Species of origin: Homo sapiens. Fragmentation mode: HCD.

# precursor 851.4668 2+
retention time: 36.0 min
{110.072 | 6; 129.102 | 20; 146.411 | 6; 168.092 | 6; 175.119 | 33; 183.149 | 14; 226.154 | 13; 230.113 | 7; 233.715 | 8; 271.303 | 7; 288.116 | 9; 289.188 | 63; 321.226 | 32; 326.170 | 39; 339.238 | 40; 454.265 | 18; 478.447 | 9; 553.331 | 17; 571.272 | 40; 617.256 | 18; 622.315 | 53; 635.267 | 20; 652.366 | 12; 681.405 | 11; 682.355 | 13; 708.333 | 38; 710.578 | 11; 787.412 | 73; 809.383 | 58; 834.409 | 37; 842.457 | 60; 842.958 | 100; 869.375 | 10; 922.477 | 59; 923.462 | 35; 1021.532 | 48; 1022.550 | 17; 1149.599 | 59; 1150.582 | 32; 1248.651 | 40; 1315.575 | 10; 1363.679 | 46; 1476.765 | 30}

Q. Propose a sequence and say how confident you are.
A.
1. KPIDVQVITHHMQR, probability 0.99

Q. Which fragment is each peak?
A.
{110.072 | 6 [imm H]; 129.102 | 20 [?]; 146.411 | 6 [?]; 168.092 | 6 [?]; 175.119 | 33 [y1]; 183.149 | 14 [?]; 226.154 | 13 [b2]; 230.113 | 7 [?]; 233.715 | 8 [?]; 271.303 | 7 [?]; 288.116 | 9 [?]; 289.188 | 63 [?]; 321.226 | 32 [b3-H2O]; 326.170 | 39 [internal PID]; 339.238 | 40 [b3]; 454.265 | 18 [b4]; 478.447 | 9 [?]; 553.331 | 17 [b5]; 571.272 | 40 [y4]; 617.256 | 18 [?]; 622.315 | 53 [?]; 635.267 | 20 [?]; 652.366 | 12 [internal PIDVQV]; 681.405 | 11 [?]; 682.355 | 13 [y11++]; 708.333 | 38 [y5]; 710.578 | 11 [?]; 787.412 | 73 [y13++]; 809.383 | 58 [y6]; 834.409 | 37 [?]; 842.457 | 60 [parent-H2O++]; 842.958 | 100 [parent-NH3++]; 869.375 | 10 [?]; 922.477 | 59 [y7]; 923.462 | 35 [?]; 1021.532 | 48 [y8]; 1022.550 | 17 [?]; 1149.599 | 59 [y9]; 1150.582 | 32 [?]; 1248.651 | 40 [y10]; 1315.575 | 10 [?]; 1363.679 | 46 [y11]; 1476.765 | 30 [y12]}

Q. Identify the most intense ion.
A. The peak at m/z 842.958 belongs to parent-NH3++, i.e. the whole peptide after loss of ammonia.